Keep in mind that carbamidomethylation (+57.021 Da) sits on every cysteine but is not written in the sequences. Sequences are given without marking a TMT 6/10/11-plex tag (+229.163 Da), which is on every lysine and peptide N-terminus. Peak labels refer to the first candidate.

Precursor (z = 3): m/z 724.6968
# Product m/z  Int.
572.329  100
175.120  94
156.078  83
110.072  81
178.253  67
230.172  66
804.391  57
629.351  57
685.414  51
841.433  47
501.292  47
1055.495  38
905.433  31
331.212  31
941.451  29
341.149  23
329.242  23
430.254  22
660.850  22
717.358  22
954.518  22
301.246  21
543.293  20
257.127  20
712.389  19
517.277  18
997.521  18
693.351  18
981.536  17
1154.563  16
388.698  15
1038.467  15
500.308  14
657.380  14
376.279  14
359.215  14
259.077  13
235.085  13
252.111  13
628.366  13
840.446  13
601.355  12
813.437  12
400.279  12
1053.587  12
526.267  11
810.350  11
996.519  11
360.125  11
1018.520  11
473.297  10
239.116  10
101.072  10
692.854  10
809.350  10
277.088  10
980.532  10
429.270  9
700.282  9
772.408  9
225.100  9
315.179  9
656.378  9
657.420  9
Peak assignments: y1 +R = 175.12, y4 +NLD = 517.28, y6 +AE = 717.36, y7 +S = 804.39, y8 +H = 941.45, y9 +N = 1055.50, y10 +V = 1154.56, b1 +Q(deam) = 359.22, b2 +A = 430.25, b3 +A = 501.29, b4 +Q = 629.35, b6 +M(ox)E = 905.43, b7 +L = 1018.52, y9-NH3 = 1038.47, b5-CH4SO = 712.39, b6-CH4SO = 841.43, b7-CH4SO = 954.52, b8-CH4SO = 1053.59, a3 = 473.30, a4 = 601.36, immonium Q = 101.07, immonium H = 110.07, tag ion = 230.17
Sequence: Q(deam)AAQM(ox)ELVNHSAENLDR - 99%
Elemental formula: C86[13C]4H147N26[15N]O33S; Theoretical neutral mass: 2171.0480 Da; Precursor error: +9.5 ppm; Explained intensity: 48%; Backbone bonds with an ion: 12 of 16; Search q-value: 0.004; Protein match: Methyl-accepting chemotaxis sensory transducer (Dhaf_0686, B8FVW4); Residues: 395-411; Species: Desulfitobacterium hafniense; Residues the ladder does not order: M5-E6, A12-E13, N14-D16

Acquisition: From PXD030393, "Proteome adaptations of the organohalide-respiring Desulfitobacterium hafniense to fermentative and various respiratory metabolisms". The sample material stems from Desulfitobacterium hafniense DCB-2. Conditions of this sample: strain: DCB-2; material: cells; extract: OFF-Gel peptide fraction; fraction: 01. Cleaved with trypsin. Instrument used: Orbitrap Fusion Lumos. Fragmentation used: HCD.